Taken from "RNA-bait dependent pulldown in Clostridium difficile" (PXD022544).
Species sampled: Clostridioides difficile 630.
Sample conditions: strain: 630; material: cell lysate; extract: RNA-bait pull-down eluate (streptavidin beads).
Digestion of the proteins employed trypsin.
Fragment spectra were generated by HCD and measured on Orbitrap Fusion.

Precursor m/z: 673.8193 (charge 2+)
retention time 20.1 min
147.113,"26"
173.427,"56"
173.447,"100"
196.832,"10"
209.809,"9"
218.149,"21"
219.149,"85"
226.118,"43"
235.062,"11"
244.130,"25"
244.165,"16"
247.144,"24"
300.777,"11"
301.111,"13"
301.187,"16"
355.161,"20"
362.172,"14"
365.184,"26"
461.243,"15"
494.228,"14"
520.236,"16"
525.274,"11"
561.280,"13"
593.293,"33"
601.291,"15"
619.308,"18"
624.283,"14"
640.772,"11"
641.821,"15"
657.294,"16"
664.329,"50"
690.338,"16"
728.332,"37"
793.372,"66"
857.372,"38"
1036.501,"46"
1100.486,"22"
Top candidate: VFDKEAYEM[+15.9949]AK [almost certain]
Molecular formula: C60H91N13O20S | Precursor error: +1.2 ppm | Backbone bonds with an ion: 10 of 10 | Source protein: ATP-dependent 6-phosphofructokinase (pfkA, Q180P4) | Location: 305-315 | Protein's organism: Clostridioides difficile
Fragment annotation: 147.113 y1; 218.149 y2; 219.149 a2; 247.144 b2; 301.187 y3-CH4SO; 362.172 b3; 365.184 y3; 494.228 y4; 520.236 internal-FDKE; 593.293 y5-CH4SO; 601.291 b5-H2O; 619.308 b5; 624.283 y10++; 641.821 precursor-CH4SO++; 657.294 y5; 664.329 y6-CH4SO; 690.338 b6; 728.332 y6; 793.372 y7-CH4SO; 857.372 y7; 1100.486 y9